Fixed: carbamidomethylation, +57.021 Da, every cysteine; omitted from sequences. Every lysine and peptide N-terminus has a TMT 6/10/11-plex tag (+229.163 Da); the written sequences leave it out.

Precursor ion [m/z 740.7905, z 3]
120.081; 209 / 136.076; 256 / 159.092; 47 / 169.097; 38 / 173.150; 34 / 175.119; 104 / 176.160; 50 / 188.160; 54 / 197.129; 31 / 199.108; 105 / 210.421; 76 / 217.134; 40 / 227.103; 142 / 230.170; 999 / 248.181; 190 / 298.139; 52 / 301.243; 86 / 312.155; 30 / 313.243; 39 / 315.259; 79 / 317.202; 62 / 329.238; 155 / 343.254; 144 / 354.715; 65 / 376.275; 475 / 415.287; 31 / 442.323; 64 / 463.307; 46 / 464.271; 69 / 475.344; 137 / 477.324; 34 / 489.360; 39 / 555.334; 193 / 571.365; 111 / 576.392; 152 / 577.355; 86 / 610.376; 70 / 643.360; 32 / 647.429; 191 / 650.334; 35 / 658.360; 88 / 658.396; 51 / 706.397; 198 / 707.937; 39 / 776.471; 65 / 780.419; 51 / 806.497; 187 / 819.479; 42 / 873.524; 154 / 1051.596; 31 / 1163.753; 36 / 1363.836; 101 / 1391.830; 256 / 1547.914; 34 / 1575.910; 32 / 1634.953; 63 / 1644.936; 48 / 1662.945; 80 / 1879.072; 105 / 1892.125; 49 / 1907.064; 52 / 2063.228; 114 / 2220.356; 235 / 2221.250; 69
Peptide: VLESLTGQKPVFSK
P(correct): 99%
Mods: only the fixed ones | Formula: C94[13C]12H177N20[15N]3O27 | Precursor mass error: -0.1 ppm | Intensity explained: 40% | Cleavages seen: 9 of 13 | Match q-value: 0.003 | Observed mass: 2219.350 Da | Order not fixed by the main ion series: L5-Q8, P10-V11
Fragment matches: y1 = 376.275; y2 = 463.307; y3 = 610.376; y5 = 806.497; y6 = 1163.753; y13 = 1892.125; b1 = 329.238; b2 = 442.323; b3 = 571.365; b4 = 658.396; b9++ = 707.937; a1 = 301.243; precursor = 2220.356; imm. F = 120.081; intact tag = 230.170

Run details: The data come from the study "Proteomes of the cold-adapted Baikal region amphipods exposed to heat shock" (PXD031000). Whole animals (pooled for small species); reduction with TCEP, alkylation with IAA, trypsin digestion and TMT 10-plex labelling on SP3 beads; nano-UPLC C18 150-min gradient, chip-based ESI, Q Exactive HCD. Recorded for this sample: organism: Eulimnogammarus verrucosus; material: whole body; mixed conditions: heat shock (24.6 °C, 24 h), control 6 °C before and after exposition, pooled reference. The protease here was trypsin. Data acquired on Q Exactive. Where isotope peaks gave a fragment's charge, it was converted to its singly charged m/z.